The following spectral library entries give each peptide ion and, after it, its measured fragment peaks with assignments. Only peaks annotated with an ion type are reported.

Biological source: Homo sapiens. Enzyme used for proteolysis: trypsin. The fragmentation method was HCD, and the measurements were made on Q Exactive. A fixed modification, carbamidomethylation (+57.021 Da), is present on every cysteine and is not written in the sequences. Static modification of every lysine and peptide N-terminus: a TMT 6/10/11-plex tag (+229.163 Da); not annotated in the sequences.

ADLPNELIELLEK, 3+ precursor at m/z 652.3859
1. 199.18, 4.95 int. LI-CO
2. 212.10, 14.94 int. PN
3. 215.14, 8.03 int. EL-CO
4. 227.17, 4.15 int. LI
5. 230.17, 48.44 tag ion
6. 243.13, 26.07 int. EL
7. 325.19, 3.57 int. LPN
8. 341.15, 16.17 int. PNE
9. 376.28, 75.83 y1+
10. 416.23, 51.17 b2+
11. 487.31, 4.84 y6++
12. 505.32, 73.10 y2+
13. 529.32, 94.29 b3+
14. 600.39, 24.44 y3-H2O+
15. 618.40, 56.84 y3+
16. 626.38, 4.16 b4+
17. 713.48, 6.74 y4-H2O+
18. 731.49, 17.68 y4+
19. 740.41, 49.54 b5+
20. 841.46, 13.17 a6+
21. 860.53, 21.70 y5+
22. 869.46, 100.00 b6+
23. 982.54, 38.09 b7+
How sure: almost certain